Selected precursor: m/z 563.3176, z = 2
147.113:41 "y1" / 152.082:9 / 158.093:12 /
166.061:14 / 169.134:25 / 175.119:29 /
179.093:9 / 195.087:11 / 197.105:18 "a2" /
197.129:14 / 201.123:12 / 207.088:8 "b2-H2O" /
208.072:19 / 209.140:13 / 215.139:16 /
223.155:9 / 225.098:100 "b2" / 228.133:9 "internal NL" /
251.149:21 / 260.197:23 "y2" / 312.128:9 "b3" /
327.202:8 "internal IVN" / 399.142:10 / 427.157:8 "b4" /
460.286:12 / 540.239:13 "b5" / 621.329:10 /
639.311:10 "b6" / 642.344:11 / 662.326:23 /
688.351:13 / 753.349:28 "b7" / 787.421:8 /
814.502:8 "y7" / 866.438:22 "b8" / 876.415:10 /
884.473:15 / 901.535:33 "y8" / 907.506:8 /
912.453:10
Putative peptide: SHSDIVNLIK
Match confidence: 99%
Modified residues: none | Monoisotopic mass: 1124.6190 Da | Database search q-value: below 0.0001

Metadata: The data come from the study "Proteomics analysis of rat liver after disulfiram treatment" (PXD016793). The sample analysed here came from Rattus norvegicus. Conditions of this sample: strain: Sprague-Dawley; material: liver; treatment: disulfiram; dose: 100 mg/kg body weight; medium: standard diet; time: 12 weeks. Digestion of the proteins employed trypsin. Note that the data were acquired on Q Exactive with HCD fragmentation.